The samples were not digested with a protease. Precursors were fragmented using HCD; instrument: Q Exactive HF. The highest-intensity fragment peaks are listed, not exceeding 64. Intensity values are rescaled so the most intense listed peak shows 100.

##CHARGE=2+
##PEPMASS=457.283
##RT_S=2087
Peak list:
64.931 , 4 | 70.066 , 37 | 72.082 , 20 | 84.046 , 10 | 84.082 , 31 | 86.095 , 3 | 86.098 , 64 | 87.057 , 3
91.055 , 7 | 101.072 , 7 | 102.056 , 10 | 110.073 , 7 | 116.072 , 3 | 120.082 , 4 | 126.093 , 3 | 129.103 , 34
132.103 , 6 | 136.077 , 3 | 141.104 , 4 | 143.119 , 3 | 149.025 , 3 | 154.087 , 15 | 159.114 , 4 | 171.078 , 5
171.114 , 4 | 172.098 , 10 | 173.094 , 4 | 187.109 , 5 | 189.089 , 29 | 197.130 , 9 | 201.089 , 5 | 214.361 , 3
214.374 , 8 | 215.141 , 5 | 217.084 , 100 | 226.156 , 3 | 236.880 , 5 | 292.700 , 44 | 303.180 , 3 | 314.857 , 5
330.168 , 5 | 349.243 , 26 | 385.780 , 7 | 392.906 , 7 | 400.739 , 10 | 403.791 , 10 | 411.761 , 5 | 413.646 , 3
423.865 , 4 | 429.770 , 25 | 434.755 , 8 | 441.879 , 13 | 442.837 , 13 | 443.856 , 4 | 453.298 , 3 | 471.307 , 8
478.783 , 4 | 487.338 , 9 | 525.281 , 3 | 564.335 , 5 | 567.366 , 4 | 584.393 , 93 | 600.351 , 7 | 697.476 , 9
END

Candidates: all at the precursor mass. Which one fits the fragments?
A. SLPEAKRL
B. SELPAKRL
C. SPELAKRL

Best fit: B

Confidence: good, 95%
What each peak is:
* 70.066 = Imm-P
* 84.046 = Imm-E-H2O
* 84.082 = Imm-K-NH3
* 86.098 = Imm-L/I
* 102.056 = Imm-E
* 132.103 = y1
* 189.089 = a2
* 217.084 = b2
* 292.700 = y5^2
* 330.168 = b3
* 349.243 = y6^2
* 453.298 = PAKR internal
* 487.338 = y4
* 567.366 = y5-NH3
* 584.393 = y5
* 697.476 = y6